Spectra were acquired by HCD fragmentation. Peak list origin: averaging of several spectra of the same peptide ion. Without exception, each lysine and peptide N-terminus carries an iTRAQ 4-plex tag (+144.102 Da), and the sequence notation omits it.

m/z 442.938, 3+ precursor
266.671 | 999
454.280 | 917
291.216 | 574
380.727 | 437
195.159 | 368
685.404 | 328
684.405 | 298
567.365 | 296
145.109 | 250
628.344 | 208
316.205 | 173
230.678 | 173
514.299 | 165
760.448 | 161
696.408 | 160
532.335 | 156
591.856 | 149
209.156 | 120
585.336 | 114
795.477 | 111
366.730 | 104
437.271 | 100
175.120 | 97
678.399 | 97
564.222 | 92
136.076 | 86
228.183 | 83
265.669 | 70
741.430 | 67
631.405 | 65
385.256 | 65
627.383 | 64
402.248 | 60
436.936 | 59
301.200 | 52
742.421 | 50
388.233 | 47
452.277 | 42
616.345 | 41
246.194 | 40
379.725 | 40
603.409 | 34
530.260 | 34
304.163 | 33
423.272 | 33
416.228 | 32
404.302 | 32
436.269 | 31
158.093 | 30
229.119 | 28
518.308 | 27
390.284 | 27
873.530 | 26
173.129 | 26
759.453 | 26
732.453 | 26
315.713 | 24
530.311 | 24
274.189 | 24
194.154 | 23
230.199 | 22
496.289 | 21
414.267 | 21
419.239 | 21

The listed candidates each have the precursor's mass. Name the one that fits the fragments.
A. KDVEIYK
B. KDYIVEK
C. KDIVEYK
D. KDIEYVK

A. Number of matched b and y ions: 14 for A, 6 for B, 8 for C and 6 for D.

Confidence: near certain
Labelled peaks: [(136.076, "Y immonium"), (145.109, "tag ion"), (209.156, "b1^2"), (229.119, "VE internal"), (266.671, "b2^2"), (274.189, "y1-17"), (291.216, "y1"), (316.205, "b3^2"), (380.727, "b4^2"), (436.269, "y2-18"), (436.936, "precursor-18^3"), (437.271, "b5^2"), (454.280, "y2"), (532.335, "b2"), (567.365, "y3"), (603.409, "a3"), (631.405, "b3"), (678.399, "y4-18"), (696.408, "y4"), (732.453, "a4"), (760.448, "b4"), (795.477, "y5"), (873.530, "b5")]